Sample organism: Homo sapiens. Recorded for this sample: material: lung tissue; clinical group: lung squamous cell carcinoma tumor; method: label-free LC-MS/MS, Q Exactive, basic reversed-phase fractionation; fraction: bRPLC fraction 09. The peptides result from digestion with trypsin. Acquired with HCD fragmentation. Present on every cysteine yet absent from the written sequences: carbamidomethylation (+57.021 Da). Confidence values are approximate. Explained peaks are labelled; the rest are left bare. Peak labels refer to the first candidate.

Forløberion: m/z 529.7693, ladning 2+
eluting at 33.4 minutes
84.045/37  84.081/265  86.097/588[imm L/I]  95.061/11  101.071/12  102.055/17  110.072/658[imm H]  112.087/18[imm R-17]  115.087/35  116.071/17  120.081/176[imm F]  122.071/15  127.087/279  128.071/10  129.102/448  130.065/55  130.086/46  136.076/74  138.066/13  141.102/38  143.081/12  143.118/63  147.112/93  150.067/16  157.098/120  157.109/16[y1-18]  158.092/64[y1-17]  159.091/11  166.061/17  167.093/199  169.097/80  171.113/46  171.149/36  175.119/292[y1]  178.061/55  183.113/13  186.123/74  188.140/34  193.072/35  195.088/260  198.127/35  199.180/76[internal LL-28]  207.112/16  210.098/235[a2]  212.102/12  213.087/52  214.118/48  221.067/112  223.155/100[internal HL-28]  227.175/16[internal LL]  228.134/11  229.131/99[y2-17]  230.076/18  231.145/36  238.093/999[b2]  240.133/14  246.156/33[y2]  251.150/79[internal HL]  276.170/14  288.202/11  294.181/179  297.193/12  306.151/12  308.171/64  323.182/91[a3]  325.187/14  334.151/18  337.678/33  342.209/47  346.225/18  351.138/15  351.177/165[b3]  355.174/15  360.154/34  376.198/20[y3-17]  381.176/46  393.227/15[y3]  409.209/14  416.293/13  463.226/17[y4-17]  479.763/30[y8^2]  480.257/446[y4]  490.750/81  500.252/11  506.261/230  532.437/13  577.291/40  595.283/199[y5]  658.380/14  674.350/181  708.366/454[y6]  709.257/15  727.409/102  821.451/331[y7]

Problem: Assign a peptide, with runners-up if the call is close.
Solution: {"[Carbamyl]-GHLLDSFAR": "90%"}

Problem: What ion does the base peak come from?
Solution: At m/z 238.093: b2, corresponding to the first 2 residues (GH), charge 1+.

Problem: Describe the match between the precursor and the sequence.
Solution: -6.1 ppm, based on a calculated m/z of 529.7725.